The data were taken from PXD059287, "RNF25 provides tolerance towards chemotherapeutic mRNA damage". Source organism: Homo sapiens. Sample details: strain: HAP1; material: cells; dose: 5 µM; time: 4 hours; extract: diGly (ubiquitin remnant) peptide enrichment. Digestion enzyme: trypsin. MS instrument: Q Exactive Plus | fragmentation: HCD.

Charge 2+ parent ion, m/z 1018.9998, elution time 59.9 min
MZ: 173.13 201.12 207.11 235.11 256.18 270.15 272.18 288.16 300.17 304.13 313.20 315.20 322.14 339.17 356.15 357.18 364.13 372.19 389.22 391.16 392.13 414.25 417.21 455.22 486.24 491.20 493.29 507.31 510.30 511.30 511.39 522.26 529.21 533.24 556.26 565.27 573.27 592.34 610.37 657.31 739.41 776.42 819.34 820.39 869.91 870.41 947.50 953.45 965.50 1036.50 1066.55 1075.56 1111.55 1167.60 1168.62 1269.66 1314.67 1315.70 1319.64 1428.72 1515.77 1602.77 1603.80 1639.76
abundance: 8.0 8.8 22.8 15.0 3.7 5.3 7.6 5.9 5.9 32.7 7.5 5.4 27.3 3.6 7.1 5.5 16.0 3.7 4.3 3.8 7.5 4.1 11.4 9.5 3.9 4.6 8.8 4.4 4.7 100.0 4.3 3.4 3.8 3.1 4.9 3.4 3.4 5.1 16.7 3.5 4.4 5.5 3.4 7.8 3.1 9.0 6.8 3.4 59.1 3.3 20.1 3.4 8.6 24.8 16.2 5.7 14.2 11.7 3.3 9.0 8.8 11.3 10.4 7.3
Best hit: SFSLSSNFTTPEEVPTGTK[Label:13C(6)15N(2)]
Probability correct: 99%
Other candidates: none
Mods: a heavy SILAC label on K19; Precursor mass error: +1.0 ppm; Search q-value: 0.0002; Source protein: Zinc finger protein with KRAB and SCAN domains 1 (ZKSCAN1, P17029); Residues whose order the peaks leave open: S1-F2, P11-E12, T18-K19
Assignments:
ion	m/z
y(2)+	256.18
y(3)+	313.20
y(4)+	414.25
y(5)+	511.30
y(6)+	610.37
y(7)+	739.41
y(9)+	965.50
y(10)+	1066.55
y(11)+	1167.60
y(12)+	1314.67
y(13)+	1428.72
y(14)+	1515.77
y(15)+	1602.77
b(2)+	235.11
b(3)+	322.14
b(5)+	522.26
b(8)+	870.41
y(5)-H2O+	493.29
y(9)-H2O+	947.50
b(3)-H2O+	304.13
b(4)-H2O+	417.21
b(9)-H2O+	953.45
a(2)+	207.11
internal SL-CO	173.13
internal SL	201.12
internal SLS-H2O	270.15
internal SLS	288.16
internal PEE	356.15
internal PTGT	357.18
internal PEEV	455.22